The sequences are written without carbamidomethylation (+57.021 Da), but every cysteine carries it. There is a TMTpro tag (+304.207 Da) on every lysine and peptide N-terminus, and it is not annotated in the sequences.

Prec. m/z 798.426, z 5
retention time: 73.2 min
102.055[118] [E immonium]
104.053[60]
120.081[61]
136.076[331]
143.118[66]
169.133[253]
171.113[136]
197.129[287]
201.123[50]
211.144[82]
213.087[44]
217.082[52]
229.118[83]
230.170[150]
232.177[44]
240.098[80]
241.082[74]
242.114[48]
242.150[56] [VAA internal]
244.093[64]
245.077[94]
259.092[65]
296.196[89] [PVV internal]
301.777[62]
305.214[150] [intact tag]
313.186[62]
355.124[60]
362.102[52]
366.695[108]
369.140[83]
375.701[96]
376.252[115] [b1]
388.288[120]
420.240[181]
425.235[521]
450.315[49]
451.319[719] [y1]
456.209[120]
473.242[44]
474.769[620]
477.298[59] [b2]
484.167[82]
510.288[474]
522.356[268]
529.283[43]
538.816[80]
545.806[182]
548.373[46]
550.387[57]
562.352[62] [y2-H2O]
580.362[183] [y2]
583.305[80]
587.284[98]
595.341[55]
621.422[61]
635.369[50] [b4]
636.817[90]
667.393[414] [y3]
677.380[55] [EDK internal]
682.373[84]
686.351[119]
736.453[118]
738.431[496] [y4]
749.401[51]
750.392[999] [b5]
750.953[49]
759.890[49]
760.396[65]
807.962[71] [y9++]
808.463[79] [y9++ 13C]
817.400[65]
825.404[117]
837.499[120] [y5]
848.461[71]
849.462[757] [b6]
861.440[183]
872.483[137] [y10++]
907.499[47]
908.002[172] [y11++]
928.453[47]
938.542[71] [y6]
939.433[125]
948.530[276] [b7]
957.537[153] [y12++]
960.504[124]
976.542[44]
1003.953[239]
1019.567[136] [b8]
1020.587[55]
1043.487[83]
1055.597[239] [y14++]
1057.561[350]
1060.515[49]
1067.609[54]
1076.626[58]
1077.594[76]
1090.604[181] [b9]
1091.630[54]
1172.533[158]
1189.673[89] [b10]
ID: ATGTDVVAAVEEQDSTPVVAEDKETVASEK (99%)
Modified residues: only the fixed ones | Chemical formula: C152[13C]21H286N36[15N]6O63 | Calculated mass: 3987.0994 Da | Bonds covered: 20 of 29 | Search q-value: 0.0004 | Observed mass: 3987.094 Da

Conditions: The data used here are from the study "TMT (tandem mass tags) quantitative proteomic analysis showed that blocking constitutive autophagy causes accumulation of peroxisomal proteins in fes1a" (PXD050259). The sample is from Arabidopsis thaliana. Conditions of this sample: material: seedlings; medium: MS solid medium. Protease used: trypsin. Note that the data were acquired on Q Exactive HF with HCD fragmentation.